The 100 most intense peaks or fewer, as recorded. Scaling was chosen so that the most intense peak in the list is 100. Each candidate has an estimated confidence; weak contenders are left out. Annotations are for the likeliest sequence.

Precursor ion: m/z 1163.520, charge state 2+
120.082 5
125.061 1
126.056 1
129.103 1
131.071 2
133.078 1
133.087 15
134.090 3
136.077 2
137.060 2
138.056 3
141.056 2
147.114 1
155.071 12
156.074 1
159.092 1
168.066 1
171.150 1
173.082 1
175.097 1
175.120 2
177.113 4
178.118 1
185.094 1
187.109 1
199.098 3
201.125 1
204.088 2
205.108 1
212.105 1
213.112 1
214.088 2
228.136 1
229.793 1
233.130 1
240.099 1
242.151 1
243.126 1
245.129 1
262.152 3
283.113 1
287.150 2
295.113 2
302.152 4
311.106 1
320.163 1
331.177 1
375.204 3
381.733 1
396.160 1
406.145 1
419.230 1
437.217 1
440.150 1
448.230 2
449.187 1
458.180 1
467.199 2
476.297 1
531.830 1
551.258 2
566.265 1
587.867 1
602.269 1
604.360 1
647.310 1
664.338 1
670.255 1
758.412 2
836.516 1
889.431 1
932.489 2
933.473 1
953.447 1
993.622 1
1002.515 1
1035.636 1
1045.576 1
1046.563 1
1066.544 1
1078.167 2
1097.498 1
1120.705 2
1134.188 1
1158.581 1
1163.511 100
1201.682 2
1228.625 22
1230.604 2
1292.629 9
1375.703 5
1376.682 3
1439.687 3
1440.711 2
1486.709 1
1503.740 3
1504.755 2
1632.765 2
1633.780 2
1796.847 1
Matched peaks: 175.120 [y1], 262.152 [y2], 448.230 [y3], 953.447 [y7], 1292.629 [y10], 1439.687 [y11], 320.163 [b3], 467.199 [b4], 245.129 [y2-NH3], 1228.625 [y10-CH4SO], 302.152 [b3-H2O], 449.187 [b4-H2O], 566.265 [b5-CH4SO], 120.082 [imm(F)], 136.077 [imm(Y)], 159.092 [imm(W)]
Matches:
1. ATFM[+15.9949]YEQFPELM[+15.9949]NMLWSR - weak, 55%
2. ATFM[+15.9949]YEQFPELMNM[+15.9949]LWSR - very weak, 30%
The peaks do not settle the modification site.
From protein: Clathrin interactor 1 (CLINT1, Q14677) | Precursor neutral mass: 2325.025 Da

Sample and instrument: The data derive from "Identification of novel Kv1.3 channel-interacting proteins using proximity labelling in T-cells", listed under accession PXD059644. Sample: Homo sapiens. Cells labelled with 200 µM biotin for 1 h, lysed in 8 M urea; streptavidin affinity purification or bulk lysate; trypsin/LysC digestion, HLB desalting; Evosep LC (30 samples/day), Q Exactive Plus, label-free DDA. Protein cleavage by trypsin. Fragment m/z values are singly charged equivalents where a charge could be assigned, and as recorded otherwise.